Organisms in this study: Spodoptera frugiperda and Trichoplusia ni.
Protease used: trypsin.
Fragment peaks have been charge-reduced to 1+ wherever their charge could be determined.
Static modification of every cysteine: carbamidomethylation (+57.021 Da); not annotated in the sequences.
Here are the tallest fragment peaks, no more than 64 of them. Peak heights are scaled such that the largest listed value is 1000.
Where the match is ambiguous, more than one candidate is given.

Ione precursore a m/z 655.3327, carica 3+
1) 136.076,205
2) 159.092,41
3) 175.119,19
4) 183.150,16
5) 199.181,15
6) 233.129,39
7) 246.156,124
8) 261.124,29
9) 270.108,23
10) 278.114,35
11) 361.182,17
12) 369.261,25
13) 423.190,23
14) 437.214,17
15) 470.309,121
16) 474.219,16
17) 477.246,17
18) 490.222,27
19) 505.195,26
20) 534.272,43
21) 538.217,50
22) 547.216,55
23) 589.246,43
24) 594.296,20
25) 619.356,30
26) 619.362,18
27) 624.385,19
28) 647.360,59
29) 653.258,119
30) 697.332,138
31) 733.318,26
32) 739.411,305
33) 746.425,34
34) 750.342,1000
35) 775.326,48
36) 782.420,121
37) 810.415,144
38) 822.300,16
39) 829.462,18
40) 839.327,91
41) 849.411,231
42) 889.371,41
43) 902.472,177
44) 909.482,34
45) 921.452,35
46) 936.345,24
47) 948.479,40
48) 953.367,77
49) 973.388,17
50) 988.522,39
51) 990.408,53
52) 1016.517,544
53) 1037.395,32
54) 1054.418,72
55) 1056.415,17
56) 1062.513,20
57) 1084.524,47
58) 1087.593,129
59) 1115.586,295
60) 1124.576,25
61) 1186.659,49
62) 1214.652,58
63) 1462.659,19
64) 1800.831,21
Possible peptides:
#1 RVLTPGDYNVVPYEDAR, probability 99%
Precursor mass error: -1.9 ppm
Share of listed intensity explained: 69%
Cleavages seen: 12 of 16
Observed mass: 1962.976 Da
Identified fragments: 750.342 (y6), 1016.517 (b9), 739.411 (b7), 1115.586 (b10), 849.411 (y7), 136.076 (Imm-Y), 902.472 (b8), 1087.593 (a10), 246.156 (y2), 470.309 (b4), 1214.652 (b11), 547.216 (internal-PGDYN), 1186.659 (a11), 948.479 (y8), 988.522 (a9), 233.129 (internal-PY-CO), 278.114 (internal-YN), 261.124 (internal-PY), 490.222 (y4), 733.318 (y6-NH3), 505.195 (internal-PYED), 369.261 (b3), 270.108 (internal-PGD), 1062.513 (y9), 624.385 (b6), 175.119 (y1), 361.182 (y3)